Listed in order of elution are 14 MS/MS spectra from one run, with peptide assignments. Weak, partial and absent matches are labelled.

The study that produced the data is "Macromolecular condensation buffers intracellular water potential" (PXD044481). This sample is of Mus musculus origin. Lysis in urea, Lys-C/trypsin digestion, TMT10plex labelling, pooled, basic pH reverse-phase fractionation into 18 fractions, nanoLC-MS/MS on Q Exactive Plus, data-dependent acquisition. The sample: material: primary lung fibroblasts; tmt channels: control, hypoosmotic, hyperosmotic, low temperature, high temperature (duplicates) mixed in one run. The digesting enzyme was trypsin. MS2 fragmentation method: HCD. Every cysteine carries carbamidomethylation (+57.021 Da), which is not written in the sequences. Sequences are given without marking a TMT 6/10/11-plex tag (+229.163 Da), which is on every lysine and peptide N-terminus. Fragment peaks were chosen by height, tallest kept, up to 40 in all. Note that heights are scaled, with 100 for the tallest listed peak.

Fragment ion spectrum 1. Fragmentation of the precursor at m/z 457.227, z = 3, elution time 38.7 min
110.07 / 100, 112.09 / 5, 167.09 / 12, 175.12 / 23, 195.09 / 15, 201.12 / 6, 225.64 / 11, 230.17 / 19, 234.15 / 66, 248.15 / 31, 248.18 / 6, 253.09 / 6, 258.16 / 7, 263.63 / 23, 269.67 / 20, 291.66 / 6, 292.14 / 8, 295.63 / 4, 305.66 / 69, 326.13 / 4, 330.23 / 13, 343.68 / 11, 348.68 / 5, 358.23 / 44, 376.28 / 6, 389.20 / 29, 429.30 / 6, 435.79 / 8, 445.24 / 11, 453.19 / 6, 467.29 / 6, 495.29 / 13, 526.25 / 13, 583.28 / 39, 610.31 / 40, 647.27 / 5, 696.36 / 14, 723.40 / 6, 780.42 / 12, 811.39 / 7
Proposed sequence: QHDLGHM(ox)MR (prob. 0.55) / QHDLGHMM(ox)R (prob. 0.45)
The peaks do not settle the modification site.
From protein: Fibronectin (Fn1, P11276)
Ion assignments under the best match: y1 +R at 175.12 | y3 +M(ox)M at 453.19 | y4 2+ +H at 295.63 | y5 +G at 647.27 | b1 +Q at 358.23 | b2 +H at 495.29 | b2 2+ at 248.15 | b3 +D at 610.31 | b3 2+ at 305.66 | b4 +L at 723.40 | b5 +G at 780.42 | y3-CH4SO at 389.20 | y4-CH4SO at 526.25 | y4-CH4SO 2+ at 263.63 | y5-CH4SO at 583.28 | y6-CH4SO at 696.36 | y7-CH4SO at 811.39 | a1 at 330.23 | a2 at 467.29 | internal GH-CO at 167.09 | internal GH at 195.09 | internal HD at 253.09 | immonium H at 110.07 | immonium R-NH3 at 112.09 | cleaved tag at 230.17

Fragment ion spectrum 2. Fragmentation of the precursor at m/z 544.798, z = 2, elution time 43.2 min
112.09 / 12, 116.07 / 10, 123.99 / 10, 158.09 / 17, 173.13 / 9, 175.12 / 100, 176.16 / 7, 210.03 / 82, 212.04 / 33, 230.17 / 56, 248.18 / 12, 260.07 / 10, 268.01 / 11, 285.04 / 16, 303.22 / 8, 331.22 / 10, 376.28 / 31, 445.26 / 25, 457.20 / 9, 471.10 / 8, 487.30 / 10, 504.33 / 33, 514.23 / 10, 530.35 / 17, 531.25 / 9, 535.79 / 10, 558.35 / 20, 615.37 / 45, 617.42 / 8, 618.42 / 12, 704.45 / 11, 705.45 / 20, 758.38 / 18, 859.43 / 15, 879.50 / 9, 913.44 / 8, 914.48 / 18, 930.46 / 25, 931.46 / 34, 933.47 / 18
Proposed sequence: TGGLGPSDR (prob. 0.99)
Calculated monoisotopic mass: 1087.5825 Da; Matched intensity: 46%; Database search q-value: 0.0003; From protein: Breast cancer anti-estrogen resistance protein 1 (Bcar1, Q61140)
Ion assignments: y1 +R at 175.12 | y5 at 531.25 | y8 +GGL at 758.38 | b1 +T at 331.22 | b3 +GG at 445.26 | b4 +L at 558.35 | b5 +G at 615.37 | b8 +PSD at 914.48 | y1-NH3 at 158.09 | y4-NH3 at 457.20 | y5-NH3 at 514.23 | a1 at 303.22 | a4 at 530.35 | parent-H2O 2+ at 535.79 | immonium R-NH3 at 112.09 | cleaved tag at 230.17

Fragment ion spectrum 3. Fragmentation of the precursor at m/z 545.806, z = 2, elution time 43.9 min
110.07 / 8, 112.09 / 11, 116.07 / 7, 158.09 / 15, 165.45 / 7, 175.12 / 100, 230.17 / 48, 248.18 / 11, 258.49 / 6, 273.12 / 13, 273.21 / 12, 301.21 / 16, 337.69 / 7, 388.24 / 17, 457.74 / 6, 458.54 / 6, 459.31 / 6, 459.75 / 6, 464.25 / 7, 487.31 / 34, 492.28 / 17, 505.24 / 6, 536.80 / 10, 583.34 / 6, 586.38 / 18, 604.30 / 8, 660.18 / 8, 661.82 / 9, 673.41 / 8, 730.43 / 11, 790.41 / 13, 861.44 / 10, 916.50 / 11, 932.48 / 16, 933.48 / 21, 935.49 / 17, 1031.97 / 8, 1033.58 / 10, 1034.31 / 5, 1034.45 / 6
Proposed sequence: ASVVSGADR (prob. 0.99)
Calculated monoisotopic mass: 1089.5981 Da; Matched intensity: 64%; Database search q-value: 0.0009; From protein: O-phosphoseryl-tRNA(Sec) selenium transferase (Sepsecs, Q6P6M7)
Ion assignments: y1 +R at 175.12 | y5 at 505.24 | y6 +V at 604.30 | y8 +SV at 790.41 | b1 +A at 301.21 | b2 +S at 388.24 | b3 +V at 487.31 | b4 +V at 586.38 | b5 +S at 673.41 | b6 +G at 730.43 | b8 +AD at 916.50 | y1-NH3 at 158.09 | y2-NH3 at 273.12 | a1 at 273.21 | a3 at 459.31 | parent-H2O 2+ at 536.80 | immonium R-NH3 at 112.09 | cleaved tag at 230.17

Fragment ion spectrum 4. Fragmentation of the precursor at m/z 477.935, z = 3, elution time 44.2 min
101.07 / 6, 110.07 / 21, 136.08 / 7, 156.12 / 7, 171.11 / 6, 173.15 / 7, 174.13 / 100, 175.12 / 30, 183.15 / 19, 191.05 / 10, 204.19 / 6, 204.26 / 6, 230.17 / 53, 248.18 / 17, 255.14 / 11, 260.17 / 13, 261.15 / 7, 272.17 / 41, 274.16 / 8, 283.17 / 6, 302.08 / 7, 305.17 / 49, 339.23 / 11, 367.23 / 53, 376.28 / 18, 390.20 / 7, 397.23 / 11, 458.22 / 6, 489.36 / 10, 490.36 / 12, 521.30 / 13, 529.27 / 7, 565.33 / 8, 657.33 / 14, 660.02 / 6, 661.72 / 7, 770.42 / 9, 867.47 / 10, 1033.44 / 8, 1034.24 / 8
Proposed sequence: HPTPLQQEPR (prob. 0.99)
Calculated monoisotopic mass: 1430.7833 Da; Matched intensity: 44%; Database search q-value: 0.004
Ion assignments: y1 +R at 175.12 | y2 +P at 272.17 | y4 +QE at 529.27 | y5 +Q at 657.33 | y6 +L at 770.42 | y7 +P at 867.47 | b1 +H at 367.23 | b3 +PT at 565.33 | b3 2+ at 283.17 | y2-NH3 at 255.14 | b3-H2O 2+ at 274.16 | a1 at 339.23 | immonium Q at 101.07 | immonium H at 110.07 | cleaved tag at 230.17

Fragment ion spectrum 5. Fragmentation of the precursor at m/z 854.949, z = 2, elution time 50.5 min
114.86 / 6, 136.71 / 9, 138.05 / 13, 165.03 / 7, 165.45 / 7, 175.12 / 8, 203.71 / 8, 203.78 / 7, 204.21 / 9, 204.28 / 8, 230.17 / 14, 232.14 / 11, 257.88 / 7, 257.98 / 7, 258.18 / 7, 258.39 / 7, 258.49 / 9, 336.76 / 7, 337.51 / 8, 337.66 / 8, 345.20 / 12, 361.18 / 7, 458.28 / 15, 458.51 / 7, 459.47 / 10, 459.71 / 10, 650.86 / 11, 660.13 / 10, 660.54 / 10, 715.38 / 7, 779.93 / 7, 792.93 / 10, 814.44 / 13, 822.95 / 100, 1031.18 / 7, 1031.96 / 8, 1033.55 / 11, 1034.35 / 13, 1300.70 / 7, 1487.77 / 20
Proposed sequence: DLQEM(ox)KEEGR (prob. 0.90)
Calculated monoisotopic mass: 1707.8867 Da; Matched intensity: 39%; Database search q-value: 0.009; From protein: Solute carrier family 2, facilitated glucose transporter member 1 (Slc2a1, P17809)
Ion assignments: y1 +R at 175.12 | y2 +G at 232.14 | y3 +E at 361.18 | b1 +D at 345.20 | b2 +L at 458.28 | b4 +QE at 715.38 | y9-CH4SO at 1300.70 | parent-CH4SO 2+ at 822.95 | cleaved tag at 230.17

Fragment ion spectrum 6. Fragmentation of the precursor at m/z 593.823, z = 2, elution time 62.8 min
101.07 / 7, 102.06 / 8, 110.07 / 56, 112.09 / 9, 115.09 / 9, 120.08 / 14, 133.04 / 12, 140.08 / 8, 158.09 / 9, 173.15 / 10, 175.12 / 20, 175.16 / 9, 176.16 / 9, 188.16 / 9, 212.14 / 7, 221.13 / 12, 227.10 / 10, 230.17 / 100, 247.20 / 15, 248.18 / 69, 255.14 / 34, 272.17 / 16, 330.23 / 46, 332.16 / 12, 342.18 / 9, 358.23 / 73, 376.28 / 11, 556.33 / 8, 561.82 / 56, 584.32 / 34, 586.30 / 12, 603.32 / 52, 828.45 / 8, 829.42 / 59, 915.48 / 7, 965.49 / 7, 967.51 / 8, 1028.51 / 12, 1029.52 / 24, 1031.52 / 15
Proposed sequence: QPEPFSPR (prob. 0.98)
Calculated monoisotopic mass: 1185.6345 Da; Matched intensity: 60%; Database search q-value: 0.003; From protein: Lysosomal-trafficking regulator (Lyst, P97412)
Ion assignments: y1 +R at 175.12 | y2 +P at 272.17 | y5 +PFS at 603.32 | y7 +PE at 829.42 | b1 +Q at 358.23 | b3 +PE at 584.32 | b5 +PF at 828.45 | b6 +S at 915.48 | y1-NH3 at 158.09 | y2-NH3 at 255.14 | y3-NH3 at 342.18 | y5-NH3 at 586.30 | a1 at 330.23 | a3 at 556.33 | internal PE at 227.10 | internal PFS at 332.16 | immonium Q at 101.07 | immonium E at 102.06 | immonium R-NH3 at 112.09 | immonium F at 120.08 | cleaved tag at 230.17

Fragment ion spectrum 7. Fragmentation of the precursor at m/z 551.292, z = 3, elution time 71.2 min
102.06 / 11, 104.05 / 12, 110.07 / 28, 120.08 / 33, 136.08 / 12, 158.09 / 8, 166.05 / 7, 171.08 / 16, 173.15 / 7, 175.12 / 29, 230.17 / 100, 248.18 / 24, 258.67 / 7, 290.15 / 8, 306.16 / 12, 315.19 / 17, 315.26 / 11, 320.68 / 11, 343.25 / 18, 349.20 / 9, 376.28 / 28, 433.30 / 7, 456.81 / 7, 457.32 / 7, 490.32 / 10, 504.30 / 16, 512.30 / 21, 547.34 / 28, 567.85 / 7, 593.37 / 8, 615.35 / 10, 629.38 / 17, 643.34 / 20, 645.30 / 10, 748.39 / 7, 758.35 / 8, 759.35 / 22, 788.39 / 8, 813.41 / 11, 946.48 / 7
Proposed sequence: LNNCGM(ox)GIGGGK (prob. 0.99)
Calculated monoisotopic mass: 1650.8587 Da; Matched intensity: 35%; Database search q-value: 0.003; From protein: Ran GTPase-activating protein 1 (Rangap1, P46061)
Ion assignments: y1 +K at 376.28 | y2 +G at 433.30 | y3 +G at 490.32 | y4 +G at 547.34 | b1 +L at 343.25 | b5 at 788.39 | a1 at 315.26 | immonium M at 104.05 | cleaved tag at 230.17

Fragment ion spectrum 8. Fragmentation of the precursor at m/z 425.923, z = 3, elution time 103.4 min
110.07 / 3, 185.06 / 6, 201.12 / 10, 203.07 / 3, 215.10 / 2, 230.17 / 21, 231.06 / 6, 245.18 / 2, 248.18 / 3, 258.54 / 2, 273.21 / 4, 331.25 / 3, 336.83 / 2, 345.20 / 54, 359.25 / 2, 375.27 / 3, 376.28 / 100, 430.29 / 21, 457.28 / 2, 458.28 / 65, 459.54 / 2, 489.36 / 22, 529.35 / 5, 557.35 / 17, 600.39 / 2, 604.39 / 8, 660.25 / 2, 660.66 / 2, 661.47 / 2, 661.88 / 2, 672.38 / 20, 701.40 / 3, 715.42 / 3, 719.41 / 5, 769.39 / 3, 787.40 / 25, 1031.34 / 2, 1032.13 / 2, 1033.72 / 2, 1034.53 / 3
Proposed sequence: DLVDDLK (prob. 0.99)
Calculated monoisotopic mass: 1274.7488 Da; Matched intensity: 87%; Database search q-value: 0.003; From protein: Annexin A5 (Anxa5, P48036)
Ion assignments: y1 +K at 376.28 | y2 +L at 489.36 | y2 2+ at 245.18 | y3 +D at 604.39 | y4 +D at 719.41 | b1 +D at 345.20 | b2 +L at 458.28 | b3 +V at 557.35 | b4 +D at 672.38 | b5 +D at 787.40 | y1-NH3 at 359.25 | y4-H2O at 701.40 | y6-H2O 2+ at 457.28 | b5-H2O at 769.39 | a2 at 430.29 | a3 at 529.35 | internal DD-CO at 203.07 | internal VD at 215.10 | internal DD at 231.06 | cleaved tag at 230.17

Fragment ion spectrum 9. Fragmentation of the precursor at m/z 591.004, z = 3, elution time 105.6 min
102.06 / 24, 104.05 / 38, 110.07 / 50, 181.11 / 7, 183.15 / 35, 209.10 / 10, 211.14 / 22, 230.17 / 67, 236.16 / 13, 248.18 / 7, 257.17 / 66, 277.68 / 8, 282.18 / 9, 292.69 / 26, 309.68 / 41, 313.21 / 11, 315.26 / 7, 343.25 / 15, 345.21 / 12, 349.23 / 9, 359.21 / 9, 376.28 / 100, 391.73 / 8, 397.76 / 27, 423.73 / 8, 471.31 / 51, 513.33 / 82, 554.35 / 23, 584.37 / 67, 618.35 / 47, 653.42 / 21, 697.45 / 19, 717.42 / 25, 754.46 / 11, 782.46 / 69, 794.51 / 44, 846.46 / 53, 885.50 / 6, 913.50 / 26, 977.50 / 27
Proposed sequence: LQM(ox)VEMPLAHK (prob. 0.99)
Calculated monoisotopic mass: 1769.9938 Da; Matched intensity: 89%; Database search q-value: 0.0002; From protein: Serpin H1 (Serpinh1, P19324)
Ion assignments: y1 +K at 376.28 | y2 +H at 513.33 | y2 2+ at 257.17 | y3 +A at 584.37 | y3 2+ at 292.69 | y4 +L at 697.45 | y4 2+ at 349.23 | y5 +P at 794.51 | y5 2+ at 397.76 | b1 +L at 343.25 | b2 +Q at 471.31 | b3 +M(ox) at 618.35 | b4 +V at 717.42 | b5 +E at 846.46 | b6 +M at 977.50 | b3-CH4SO at 554.35 | b4-CH4SO at 653.42 | b5-CH4SO at 782.46 | b6-CH4SO at 913.50 | a1 at 315.26 | internal AH-CO at 181.11 | internal PL-CO at 183.15 | internal AH at 209.10 | internal PL at 211.14 | internal PLA at 282.18 | immonium E at 102.06 | immonium M at 104.05 | immonium H at 110.07 | cleaved tag at 230.17

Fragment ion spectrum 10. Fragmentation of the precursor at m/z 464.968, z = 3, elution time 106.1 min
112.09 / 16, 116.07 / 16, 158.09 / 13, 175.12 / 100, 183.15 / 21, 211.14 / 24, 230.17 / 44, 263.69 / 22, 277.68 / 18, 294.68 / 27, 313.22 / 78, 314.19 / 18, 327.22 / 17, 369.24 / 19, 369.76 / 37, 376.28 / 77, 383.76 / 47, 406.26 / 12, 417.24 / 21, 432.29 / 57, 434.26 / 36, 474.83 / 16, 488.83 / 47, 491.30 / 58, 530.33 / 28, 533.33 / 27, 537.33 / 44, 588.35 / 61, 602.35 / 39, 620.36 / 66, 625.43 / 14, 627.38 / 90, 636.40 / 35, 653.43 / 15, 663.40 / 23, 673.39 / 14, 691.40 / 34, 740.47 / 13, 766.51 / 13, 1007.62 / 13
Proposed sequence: RPAVLPLLER (prob. 0.99)
Calculated monoisotopic mass: 1391.8816 Da; Matched intensity: 52%; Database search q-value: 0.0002; From protein: Induced myeloid leukemia cell differentiation protein Mcl-1 homolog (Mcl1, P97287)
Ion assignments: y1 +R at 175.12 | y3 +LE at 417.24 | y4 +L at 530.33 | y5 +P at 627.38 | y5 2+ at 314.19 | y6 +L at 740.47 | y9 +PAV at 1007.62 | b3 2+ +RPA at 277.68 | b4 +V at 653.43 | b4 2+ at 327.22 | b5 +L at 766.51 | b5 2+ at 383.76 | b6 2+ +P at 432.29 | b7 2+ +L at 488.83 | y1-NH3 at 158.09 | b3-NH3 at 537.33 | b4-NH3 at 636.40 | a4 at 625.43 | internal LP-CO at 183.15 | internal LP at 211.14 | immonium R-NH3 at 112.09 | cleaved tag at 230.17

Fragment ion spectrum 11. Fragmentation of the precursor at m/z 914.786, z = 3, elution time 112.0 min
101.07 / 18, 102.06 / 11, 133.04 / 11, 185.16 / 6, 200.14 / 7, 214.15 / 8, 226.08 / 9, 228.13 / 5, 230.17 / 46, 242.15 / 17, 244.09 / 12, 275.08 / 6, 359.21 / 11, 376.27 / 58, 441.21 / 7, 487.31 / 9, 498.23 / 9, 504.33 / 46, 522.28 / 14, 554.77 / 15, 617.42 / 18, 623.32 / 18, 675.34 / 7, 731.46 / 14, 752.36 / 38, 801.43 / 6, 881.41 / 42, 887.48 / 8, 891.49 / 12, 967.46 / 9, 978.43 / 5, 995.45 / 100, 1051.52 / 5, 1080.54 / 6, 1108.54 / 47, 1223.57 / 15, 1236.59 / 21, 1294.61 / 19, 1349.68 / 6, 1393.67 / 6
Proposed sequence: EYTEENIQLVADGCCNLQK (prob. 0.99)
Calculated monoisotopic mass: 2741.3406 Da; Matched intensity: 94%; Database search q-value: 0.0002; From protein: Monofunctional C1-tetrahydrofolate synthase, mitochondrial (Mthfd1l, Q3V3R1)
Ion assignments: y1 +K at 376.27 | y2 +Q at 504.33 | y3 +L at 617.42 | y4 +N at 731.46 | y5 +C at 891.49 | y6 +C at 1051.52 | y7 2+ +G at 554.77 | y8 +D at 1223.57 | y9 +A at 1294.61 | y10 +V at 1393.67 | b1 +E at 359.21 | b2 +Y at 522.28 | b3 +T at 623.32 | b4 +E at 752.36 | b5 +E at 881.41 | b6 +N at 995.45 | b7 +I at 1108.54 | b8 +Q at 1236.59 | b9 +L at 1349.68 | y2-NH3 at 487.31 | b6-NH3 at 978.43 | a6 at 967.46 | a7 at 1080.54 | internal NI-CO at 200.14 | internal IQ-CO at 214.15 | internal EN-H2O at 226.08 | internal NI at 228.13 | internal IQ at 242.15 | internal EN at 244.09 | internal CN at 275.08 | immonium Q at 101.07 | immonium E at 102.06 | immonium C(cam) at 133.04 | cleaved tag at 230.17

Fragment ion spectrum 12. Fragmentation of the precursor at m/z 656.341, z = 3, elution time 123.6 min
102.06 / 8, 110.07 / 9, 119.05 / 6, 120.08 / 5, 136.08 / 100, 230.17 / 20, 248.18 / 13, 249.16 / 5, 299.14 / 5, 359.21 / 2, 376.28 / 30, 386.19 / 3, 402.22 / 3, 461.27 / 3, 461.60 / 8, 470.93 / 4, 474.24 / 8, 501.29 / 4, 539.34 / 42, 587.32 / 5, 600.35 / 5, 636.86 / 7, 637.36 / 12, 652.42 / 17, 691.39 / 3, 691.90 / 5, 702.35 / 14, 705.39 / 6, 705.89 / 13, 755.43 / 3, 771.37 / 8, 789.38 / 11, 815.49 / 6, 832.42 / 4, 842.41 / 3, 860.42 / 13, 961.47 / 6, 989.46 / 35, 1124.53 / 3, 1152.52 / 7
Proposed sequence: EDLDSAEYYLYK (prob. 0.99)
Calculated monoisotopic mass: 1965.9977 Da; Matched intensity: 74%; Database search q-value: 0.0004; From protein: Small ribosomal subunit protein mS27 (Mrps27, Q8BK72)
Ion assignments: y1 +K at 376.28 | y2 +Y at 539.34 | y3 +L at 652.42 | y4 +Y at 815.49 | b1 +E at 359.21 | b2 +D at 474.24 | b3 +L at 587.32 | b4 +D at 702.35 | b5 +S at 789.38 | b6 +A at 860.42 | b7 +E at 989.46 | b8 +Y at 1152.52 | b5-H2O at 771.37 | b6-H2O at 842.41 | a6 at 832.42 | a7 at 961.47 | a8 at 1124.53 | immonium E at 102.06 | immonium Y at 136.08 | cleaved tag at 230.17

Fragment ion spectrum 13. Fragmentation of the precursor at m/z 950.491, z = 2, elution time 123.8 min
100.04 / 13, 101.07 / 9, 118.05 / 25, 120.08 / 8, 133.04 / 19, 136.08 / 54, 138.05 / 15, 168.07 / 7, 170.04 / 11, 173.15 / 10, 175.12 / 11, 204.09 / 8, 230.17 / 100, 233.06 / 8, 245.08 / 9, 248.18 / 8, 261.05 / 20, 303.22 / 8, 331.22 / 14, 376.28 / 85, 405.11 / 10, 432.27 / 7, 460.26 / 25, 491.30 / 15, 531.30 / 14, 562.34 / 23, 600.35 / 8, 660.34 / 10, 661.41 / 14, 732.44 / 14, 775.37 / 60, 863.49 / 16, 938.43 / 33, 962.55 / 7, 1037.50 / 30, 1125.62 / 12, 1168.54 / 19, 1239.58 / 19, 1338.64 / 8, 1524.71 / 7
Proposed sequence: TEAEDYVMAVADK (prob. 0.99)
Calculated monoisotopic mass: 1898.9701 Da; Matched intensity: 76%; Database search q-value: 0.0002; From protein: Microtubule-associated protein 1B (Map1b, P14873)
Ion assignments: y1 +K at 376.28 | y2 +D at 491.30 | y3 +A at 562.34 | y4 +V at 661.41 | y5 +A at 732.44 | y6 +M at 863.49 | y7 +V at 962.55 | y8 +Y at 1125.62 | b1 +T at 331.22 | b2 +E at 460.26 | b3 +A at 531.30 | b4 +E at 660.34 | b5 +D at 775.37 | b6 +Y at 938.43 | b7 +V at 1037.50 | b8 +M at 1168.54 | b9 +A at 1239.58 | b10 +V at 1338.64 | b12 +AD at 1524.71 | a1 at 303.22 | a2 at 432.27 | internal ED at 245.08 | immonium Y at 136.08 | cleaved tag at 230.17

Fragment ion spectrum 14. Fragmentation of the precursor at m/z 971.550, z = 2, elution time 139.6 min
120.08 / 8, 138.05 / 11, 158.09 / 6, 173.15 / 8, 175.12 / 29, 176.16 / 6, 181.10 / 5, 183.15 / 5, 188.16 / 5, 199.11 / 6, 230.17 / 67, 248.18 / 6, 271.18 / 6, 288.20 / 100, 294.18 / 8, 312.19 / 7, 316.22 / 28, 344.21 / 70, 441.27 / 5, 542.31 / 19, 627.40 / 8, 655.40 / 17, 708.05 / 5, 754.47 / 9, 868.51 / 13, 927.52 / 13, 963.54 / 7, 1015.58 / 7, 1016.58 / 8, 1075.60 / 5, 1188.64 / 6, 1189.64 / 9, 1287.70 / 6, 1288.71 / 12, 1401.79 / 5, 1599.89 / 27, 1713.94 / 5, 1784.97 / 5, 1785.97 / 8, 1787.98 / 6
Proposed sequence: NPTIVNFPITNVDLR (prob. 0.99)
Calculated monoisotopic mass: 1941.0887 Da; Matched intensity: 77%; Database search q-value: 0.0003; From protein: Ubiquitin carboxyl-terminal hydrolase 39 (Usp39, Q3TIX9)
Ion assignments: y1 +R at 175.12 | y2 +L at 288.20 | y8 at 927.52 | y10 +NF at 1188.64 | y11 +V at 1287.70 | b1 +N at 344.21 | b2 +P at 441.27 | b3 +T at 542.31 | b4 +I at 655.40 | b5 +V at 754.47 | b6 +N at 868.51 | b7 +F at 1015.58 | y1-NH3 at 158.09 | y2-NH3 at 271.18 | a1 at 316.22 | a4 at 627.40 | internal PT-H2O at 181.10 | internal PT at 199.11 | internal PTI-H2O at 294.18 | internal PTI at 312.19 | immonium F at 120.08 | cleaved tag at 230.17 | b7 M+1 at 1016.58